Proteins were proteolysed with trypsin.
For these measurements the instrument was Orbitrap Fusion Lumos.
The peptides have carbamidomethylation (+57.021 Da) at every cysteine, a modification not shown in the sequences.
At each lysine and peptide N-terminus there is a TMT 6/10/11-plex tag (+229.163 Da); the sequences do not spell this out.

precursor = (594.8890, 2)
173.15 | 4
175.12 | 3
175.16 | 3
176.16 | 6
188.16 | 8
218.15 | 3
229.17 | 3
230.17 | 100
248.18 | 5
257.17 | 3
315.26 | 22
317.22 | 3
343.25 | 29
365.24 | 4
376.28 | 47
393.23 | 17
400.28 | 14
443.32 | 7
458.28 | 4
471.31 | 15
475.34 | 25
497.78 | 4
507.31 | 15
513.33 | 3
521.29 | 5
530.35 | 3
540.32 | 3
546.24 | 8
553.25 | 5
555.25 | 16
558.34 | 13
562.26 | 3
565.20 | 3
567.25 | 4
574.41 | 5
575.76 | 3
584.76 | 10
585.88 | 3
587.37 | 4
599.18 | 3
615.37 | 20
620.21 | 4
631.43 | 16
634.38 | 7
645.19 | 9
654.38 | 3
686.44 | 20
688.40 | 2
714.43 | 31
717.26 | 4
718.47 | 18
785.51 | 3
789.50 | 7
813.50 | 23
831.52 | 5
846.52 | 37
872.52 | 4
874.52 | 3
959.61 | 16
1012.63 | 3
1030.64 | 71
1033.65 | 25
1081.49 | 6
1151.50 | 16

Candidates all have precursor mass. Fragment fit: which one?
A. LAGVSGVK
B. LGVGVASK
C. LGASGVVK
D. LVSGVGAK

Answer: C
Matches among the b and y ions: 8 for A, 6 for B, 14 for C and 4 for D.

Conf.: 99%
Fragment assignments: intact tag = 230.17, a1 = 315.26, b1 = 343.25, y1 = 376.28, b2 = 400.28, a3 = 443.32, b3 = 471.31, y2 = 475.34, a4 = 530.35, b4 = 558.34, y3 = 574.41, p-H2O²⁺ = 585.88, a5 = 587.37, b5 = 615.37, y4 = 631.43, a6 = 686.44, b6 = 714.43, y5 = 718.47, a7 = 785.51, y6 = 789.50, b7 = 813.50, y7 = 846.52